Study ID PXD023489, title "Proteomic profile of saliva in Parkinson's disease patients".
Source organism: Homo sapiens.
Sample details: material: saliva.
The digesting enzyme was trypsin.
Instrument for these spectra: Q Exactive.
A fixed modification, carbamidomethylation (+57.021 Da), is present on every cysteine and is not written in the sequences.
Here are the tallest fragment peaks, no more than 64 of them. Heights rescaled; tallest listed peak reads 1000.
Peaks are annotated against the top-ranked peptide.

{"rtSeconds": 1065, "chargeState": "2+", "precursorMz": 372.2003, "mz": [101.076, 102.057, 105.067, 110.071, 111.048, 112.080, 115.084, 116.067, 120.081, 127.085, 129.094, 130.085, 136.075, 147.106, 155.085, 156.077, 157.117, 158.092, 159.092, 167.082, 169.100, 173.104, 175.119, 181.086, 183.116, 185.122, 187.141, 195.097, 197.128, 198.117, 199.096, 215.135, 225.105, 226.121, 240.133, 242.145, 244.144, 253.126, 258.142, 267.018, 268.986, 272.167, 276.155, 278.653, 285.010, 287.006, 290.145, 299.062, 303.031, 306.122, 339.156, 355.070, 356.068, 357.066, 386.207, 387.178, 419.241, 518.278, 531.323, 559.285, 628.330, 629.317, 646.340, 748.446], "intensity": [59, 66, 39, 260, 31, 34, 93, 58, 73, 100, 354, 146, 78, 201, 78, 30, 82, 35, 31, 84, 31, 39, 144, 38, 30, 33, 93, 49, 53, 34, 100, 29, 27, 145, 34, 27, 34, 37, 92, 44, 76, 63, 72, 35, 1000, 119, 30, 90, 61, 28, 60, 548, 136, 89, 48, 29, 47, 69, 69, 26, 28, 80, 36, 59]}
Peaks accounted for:
* 276.155 = y2
* 518.278 = y4
* 169.100 = b2
* 226.121 = b3
* 130.085 = y1-NH3
* 258.142 = y2-H2O
Candidate peptides:
* APGIEEK (0.50)
* PAGIEEK (0.05)
* anything else (0.45)
Neutral mass: 742.386 Da